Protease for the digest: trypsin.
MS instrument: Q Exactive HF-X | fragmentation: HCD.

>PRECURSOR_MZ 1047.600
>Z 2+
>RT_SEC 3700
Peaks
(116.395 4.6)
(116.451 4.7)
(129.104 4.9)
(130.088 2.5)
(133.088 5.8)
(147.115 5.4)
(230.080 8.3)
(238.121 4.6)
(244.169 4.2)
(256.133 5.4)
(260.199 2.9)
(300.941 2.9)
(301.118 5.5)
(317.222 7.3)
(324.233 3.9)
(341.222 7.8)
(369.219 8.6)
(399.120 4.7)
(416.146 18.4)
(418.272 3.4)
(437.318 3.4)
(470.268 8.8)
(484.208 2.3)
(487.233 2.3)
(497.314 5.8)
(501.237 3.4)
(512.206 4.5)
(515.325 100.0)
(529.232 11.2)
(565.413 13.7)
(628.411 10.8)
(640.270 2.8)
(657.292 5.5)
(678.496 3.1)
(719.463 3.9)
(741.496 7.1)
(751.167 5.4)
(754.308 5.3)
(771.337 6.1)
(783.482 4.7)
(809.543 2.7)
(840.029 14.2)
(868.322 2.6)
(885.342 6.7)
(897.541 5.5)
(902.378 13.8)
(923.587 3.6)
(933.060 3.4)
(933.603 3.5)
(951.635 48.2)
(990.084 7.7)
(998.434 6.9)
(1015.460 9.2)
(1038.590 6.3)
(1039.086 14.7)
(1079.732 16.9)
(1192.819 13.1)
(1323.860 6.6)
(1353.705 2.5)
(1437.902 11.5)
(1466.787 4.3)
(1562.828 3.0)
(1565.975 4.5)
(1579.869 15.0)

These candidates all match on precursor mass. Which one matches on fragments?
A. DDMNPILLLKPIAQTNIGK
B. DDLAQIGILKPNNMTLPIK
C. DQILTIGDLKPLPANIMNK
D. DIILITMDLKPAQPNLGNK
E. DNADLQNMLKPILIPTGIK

The peptide is DNADLQNMLKPILIPTGIK (E). The number of matched b and y ions is 3 for A, 3 for B, 3 for C, 2 for D and 29 for E.

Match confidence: 99%
Marked peaks: y5 at 515.325; y9 at 951.635; b4 at 416.146; y10 at 1079.732; b14 at 1579.869; p-NH3++ at 1039.086; y15++ at 840.029; b8 at 902.378; y11 at 1192.819; y13 at 1437.902; b5 at 529.232; y6 at 628.411; b9 at 1015.460; internal-IPTG at 369.219; b2 at 230.080; y18++ at 990.084; y3 at 317.222; y7 at 741.496; b9-NH3 at 998.434; y12 at 1323.860; p-H2O++ at 1038.590; b7 at 771.337; y5-H2O at 497.314; b6 at 657.292; y16++ at 897.541; b3 at 301.118; internal-PTG at 256.133; y1 at 147.115; b7-NH3 at 754.308; y1-H2O at 129.104; y14++ at 783.482; b4-NH3 at 399.120; internal-PTG-H2O at 238.121; y14 at 1565.975; b5-NH3 at 512.206; b13 at 1466.787; internal-PIL at 324.233; y4 at 418.272; internal-PILI at 437.318; a5 at 501.237; y17++ at 933.060; y2 at 260.199; b6-NH3 at 640.270; b12 at 1353.705; y1-NH3 at 130.088